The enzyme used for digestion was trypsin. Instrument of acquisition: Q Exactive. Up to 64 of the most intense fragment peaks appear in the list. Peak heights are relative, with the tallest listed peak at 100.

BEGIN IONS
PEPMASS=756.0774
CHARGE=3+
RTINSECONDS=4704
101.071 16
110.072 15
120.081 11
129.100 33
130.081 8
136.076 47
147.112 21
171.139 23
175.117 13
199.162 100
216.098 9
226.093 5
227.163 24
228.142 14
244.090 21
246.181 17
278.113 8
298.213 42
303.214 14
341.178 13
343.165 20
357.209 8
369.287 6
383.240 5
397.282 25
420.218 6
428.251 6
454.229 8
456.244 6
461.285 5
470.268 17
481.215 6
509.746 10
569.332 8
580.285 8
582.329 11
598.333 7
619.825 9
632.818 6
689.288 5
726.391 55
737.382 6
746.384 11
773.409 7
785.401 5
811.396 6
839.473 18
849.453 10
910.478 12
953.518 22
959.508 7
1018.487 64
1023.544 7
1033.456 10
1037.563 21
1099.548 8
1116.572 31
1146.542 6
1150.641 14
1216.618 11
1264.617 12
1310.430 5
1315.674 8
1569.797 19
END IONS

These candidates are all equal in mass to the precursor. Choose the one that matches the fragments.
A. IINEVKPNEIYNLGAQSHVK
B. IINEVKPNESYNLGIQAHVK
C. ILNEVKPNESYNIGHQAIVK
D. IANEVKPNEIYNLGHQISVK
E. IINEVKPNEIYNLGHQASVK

IINEVKPNEIYNLGAQSHVK, choice A. b and y ions that find a matching peak: 15 for A, 10 for B, 8 for C, 2 for D and 13 for E.

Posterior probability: 99%
Fragment annotation: 101.071 = immonium Q; 110.072 = immonium H; 136.076 = immonium Y; 147.112 = y1; 246.181 = y2; 383.240 = y3; 454.229 = int. PNEI; 456.244 = int. INEV; 470.268 = b4; 569.332 = b5; 598.333 = y5; 726.391 = y7; 785.401 = y14(2+); 839.473 = y8; 849.453 = y15(2+); 953.518 = y9; 1037.563 = b9; 1099.548 = y10-NH3; 1116.572 = y10; 1150.641 = b10; 1569.797 = y14